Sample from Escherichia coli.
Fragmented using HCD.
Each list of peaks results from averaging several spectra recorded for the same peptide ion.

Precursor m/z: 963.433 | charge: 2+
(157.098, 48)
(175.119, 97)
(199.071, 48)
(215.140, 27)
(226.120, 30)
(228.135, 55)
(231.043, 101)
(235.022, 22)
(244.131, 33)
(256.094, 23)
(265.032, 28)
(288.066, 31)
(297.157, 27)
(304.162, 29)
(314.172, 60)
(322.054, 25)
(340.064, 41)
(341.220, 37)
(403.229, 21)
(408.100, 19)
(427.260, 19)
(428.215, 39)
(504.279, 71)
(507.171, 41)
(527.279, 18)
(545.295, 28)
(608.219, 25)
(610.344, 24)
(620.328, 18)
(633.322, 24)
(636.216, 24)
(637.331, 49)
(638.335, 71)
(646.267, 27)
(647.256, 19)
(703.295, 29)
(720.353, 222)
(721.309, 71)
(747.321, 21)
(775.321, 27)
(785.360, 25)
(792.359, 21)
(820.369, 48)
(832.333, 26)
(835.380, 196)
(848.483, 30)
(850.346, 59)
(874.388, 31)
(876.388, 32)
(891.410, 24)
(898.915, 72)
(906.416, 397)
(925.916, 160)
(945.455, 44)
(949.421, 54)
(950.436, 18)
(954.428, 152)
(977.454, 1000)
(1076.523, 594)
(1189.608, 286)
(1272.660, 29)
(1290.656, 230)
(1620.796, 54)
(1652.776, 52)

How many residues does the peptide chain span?
It has 16 residues.

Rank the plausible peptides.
{"VGAC(gsh)TLVAADSETVER": "99%"}

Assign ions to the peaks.
b2 at 157.10 | y1 at 175.12 | TL internal at 215.14 | b3 at 228.14 | y2 at 304.16 | y3 at 403.23 | y4 at 504.28 | a4 at 608.22 | y5 at 633.32 | b4 at 636.22 | y6 at 720.35 | b6-H2O at 832.33 | y7 at 835.38 | b6 at 850.35 | y14-H2O^2+ at 876.39 | y8 at 906.42 | b7 at 949.42 | b7 13C at 950.44 | precursor-H2O^2+ at 954.43 | y9 at 977.45 | y10 at 1076.52 | y11 at 1189.61 | y12 at 1290.66

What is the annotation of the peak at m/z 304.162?
The annotation at m/z 304.162 is y2, which stands for the last 2 residues (ER), charge 1+.